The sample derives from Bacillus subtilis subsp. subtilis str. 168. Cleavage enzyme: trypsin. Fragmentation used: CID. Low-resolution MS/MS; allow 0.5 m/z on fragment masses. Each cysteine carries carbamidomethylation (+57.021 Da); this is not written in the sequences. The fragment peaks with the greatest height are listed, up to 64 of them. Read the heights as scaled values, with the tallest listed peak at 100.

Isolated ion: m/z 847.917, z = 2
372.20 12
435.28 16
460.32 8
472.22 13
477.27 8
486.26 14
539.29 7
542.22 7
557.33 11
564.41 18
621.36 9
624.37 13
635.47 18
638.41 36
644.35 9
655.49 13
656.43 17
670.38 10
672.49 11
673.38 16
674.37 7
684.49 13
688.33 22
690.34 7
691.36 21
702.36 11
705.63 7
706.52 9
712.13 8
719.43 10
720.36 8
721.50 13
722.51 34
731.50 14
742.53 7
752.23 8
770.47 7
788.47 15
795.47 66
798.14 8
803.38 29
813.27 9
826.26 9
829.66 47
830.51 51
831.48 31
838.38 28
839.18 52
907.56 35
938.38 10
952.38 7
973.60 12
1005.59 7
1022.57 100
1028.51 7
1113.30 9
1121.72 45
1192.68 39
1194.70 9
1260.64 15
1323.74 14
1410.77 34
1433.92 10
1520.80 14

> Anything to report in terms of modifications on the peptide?
No modification to report.

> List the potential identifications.
NGLSMAVDGQSAEFIR (confidence 0.90)

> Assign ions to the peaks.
{"y9": 1022.57, "prec-H2O²⁺": 839.18, "y10": 1121.72, "y11": 1192.68, "y8": 907.56, "y13": 1410.77, "y6": 722.51, "y4": 564.41, "y5": 635.47, "b7-NH3": 656.43, "b7": 673.38, "y3": 435.28, "b8": 788.47, "b13": 1260.64, "y12": 1323.74, "b15": 1520.80, "b5-NH3": 486.26, "b7-H2O": 655.49, "b10": 973.60, "b4": 372.20, "b6-NH3": 557.33, "b7 iso1": 674.37, "y9-NH3": 1005.59, "b8-H2O": 770.47}

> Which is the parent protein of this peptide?
Motility protein A (motA, P28611), residues 111 to 126.

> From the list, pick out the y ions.
y3, y4, y5, y6, y8, y9, y10, y11, y12 and y13.

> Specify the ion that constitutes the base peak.
Assignment for m/z 1022.57: y9, i.e. the last 9 residues (DGQSAEFIR), charge 1+.